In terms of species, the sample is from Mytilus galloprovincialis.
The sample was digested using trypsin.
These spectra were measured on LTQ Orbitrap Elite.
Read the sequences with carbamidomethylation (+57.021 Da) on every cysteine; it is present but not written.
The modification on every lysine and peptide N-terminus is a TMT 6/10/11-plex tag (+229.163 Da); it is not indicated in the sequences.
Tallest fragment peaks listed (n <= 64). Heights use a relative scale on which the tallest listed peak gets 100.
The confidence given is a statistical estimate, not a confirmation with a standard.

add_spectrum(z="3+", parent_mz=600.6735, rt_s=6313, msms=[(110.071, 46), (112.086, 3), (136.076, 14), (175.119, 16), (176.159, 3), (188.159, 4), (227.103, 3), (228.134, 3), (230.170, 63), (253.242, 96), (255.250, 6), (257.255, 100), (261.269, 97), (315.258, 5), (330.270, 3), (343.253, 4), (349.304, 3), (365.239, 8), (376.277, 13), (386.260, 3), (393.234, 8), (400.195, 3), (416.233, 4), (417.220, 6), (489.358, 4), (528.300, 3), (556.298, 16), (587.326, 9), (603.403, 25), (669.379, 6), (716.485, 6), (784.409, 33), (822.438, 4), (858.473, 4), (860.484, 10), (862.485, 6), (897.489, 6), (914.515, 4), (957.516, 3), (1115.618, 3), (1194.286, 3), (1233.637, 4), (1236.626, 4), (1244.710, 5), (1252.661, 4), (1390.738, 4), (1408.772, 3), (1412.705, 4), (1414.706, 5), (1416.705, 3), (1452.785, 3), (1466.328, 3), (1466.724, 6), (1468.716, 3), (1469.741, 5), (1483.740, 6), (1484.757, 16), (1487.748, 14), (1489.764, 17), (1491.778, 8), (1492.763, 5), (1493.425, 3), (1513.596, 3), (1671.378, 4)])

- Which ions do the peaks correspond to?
  175.12 is y1 +R, 417.22 is y3 +NQ, 1244.71 is y8, 393.23 is b1 +Y, 556.30 is b2 +Y, 669.38 is b3 +L, 784.41 is b4 +D, 897.49 is b5 +L, 400.20 is y3-NH3, 365.24 is a1, 528.30 is a2, 112.09 is imm(R-NH3), 136.08 is imm(Y), 230.17 is whole tag

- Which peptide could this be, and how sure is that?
    YYLDLKENQR (secure)

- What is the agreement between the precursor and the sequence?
  theoretical_mz=600.6734; error=+0.2 ppm.

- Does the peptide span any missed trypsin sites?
  After K6; 1 in total.

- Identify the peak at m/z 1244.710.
  m/z 1244.710 is assigned as y8, that is, the last 8 residues (LDLKENQR), charge 1+.